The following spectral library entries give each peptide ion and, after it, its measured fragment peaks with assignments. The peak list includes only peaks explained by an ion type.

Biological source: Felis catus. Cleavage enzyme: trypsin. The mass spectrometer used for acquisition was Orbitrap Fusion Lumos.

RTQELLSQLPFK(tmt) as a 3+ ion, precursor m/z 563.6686
101.071 44 imm Q
102.054 22 imm E
112.087 22 imm R-NH3
120.081 46 imm F
216.098 62 int SQ
230.170 150 intact tag
310.702 333 y3++
314.673 53 b5++
376.275 370 y1
414.730 36 b7++
487.265 28 a4
515.257 225 b4
523.344 348 y2
600.348 56 a5
602.388 33 y3-H2O
620.396 999 y3
628.341 288 b5
713.430 54 a6
733.482 68 y4
741.426 208 b6
810.447 91 b7-H2O
828.457 108 b7
928.519 283 a8
938.506 41 b8-H2O
956.515 502 b8
1041.603 230 a9
1069.599 86 b9
Conf.: very high, 99%

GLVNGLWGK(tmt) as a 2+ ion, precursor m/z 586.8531
143.117 68 a2
159.091 38 imm W
171.112 80 b2
172.071 52 int NG
214.118 43 int VN
230.170 141 intact tag
252.169 15 b3-H2O
270.182 20 b3
271.140 60 int VNG
285.155 77 int NGL
367.197 17 b4-NH3
376.275 328 y1
413.251 17 a5
415.285 15 y2-H2O
424.218 50 b5-NH3
433.297 692 y2
441.245 19 b5
536.317 16 b6-H2O
537.303 15 b6-NH3
602.349 21 y3-NH3
619.376 999 y3
732.460 108 y4
789.480 224 y5
886.496 48 y6-NH3
903.522 181 y6
Conf.: very high, 99%

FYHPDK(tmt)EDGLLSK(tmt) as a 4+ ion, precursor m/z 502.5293
110.071 222 imm H
120.080 94 imm F
136.075 70 imm Y
171.112 17 int GL
173.128 14 int LS-CO
201.123 14 int LS
230.170 139 intact tag
232.157 36 y2++
235.119 13 int HP
283.144 46 a2
288.698 20 y3++
301.129 62 int YH
376.275 306 y1
430.187 81 b3-H2O
445.297 28 y2-H2O
448.197 290 b3
463.307 999 y2
473.292 53 int DK(tmt)
558.381 51 y3-H2O
570.344 23 int PDK(tmt)
573.791 15 b7++
576.391 221 y3
602.335 21 int DK(tmt)E
622.300 19 b8-H2O++
631.307 33 b8++
659.817 361 b9++
699.386 34 int PDK(tmt)E
707.353 19 b10-H2O++
716.358 238 b10++
772.898 16 b11++
814.413 85 int PDK(tmt)ED
871.434 238 int PDK(tmt)EDG
Conf.: very high, 99%